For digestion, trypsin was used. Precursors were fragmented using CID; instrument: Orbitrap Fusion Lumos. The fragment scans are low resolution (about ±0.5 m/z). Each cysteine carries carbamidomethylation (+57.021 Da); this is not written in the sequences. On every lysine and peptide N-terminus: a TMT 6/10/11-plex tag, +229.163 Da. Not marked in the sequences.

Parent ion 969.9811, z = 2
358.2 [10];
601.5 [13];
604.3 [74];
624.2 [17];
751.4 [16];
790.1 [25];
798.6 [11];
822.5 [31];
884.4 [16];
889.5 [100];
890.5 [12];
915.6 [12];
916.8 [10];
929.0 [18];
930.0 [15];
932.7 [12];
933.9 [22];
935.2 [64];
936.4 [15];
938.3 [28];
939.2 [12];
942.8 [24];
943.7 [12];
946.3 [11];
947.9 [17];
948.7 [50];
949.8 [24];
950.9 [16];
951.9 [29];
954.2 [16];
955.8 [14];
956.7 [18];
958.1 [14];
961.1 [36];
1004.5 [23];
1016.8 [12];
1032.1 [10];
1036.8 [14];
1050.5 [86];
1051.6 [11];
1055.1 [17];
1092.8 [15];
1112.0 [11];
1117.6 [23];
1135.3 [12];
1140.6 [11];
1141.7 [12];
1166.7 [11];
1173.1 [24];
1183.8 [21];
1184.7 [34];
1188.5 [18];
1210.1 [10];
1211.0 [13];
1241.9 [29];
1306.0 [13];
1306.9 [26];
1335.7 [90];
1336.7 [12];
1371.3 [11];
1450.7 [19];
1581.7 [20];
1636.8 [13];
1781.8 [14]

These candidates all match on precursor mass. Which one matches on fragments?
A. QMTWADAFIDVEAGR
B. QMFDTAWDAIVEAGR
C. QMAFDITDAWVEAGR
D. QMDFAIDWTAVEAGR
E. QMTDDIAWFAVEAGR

QMDFAIDWTAVEAGR, option D. Matched b and y ions per candidate: 5 for A, 7 for B, 9 for C, 14 for D and 7 for E.

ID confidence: near certain
Ion assignments: 889.5 (y8); 1004.5 (y9); 1117.6 (y10); 1188.5 (y11); 1335.7 (y12); 1450.7 (y13); 1581.7 (y14); 358.2 (b1); 604.3 (b3); 751.4 (b4); 822.5 (b5); 1050.5 (b7); 1636.8 (b12); 961.1 (precursor-18^2+); 890.5 (y8 isotope); 1051.6 (b7 isotope); 1336.7 (y12 isotope)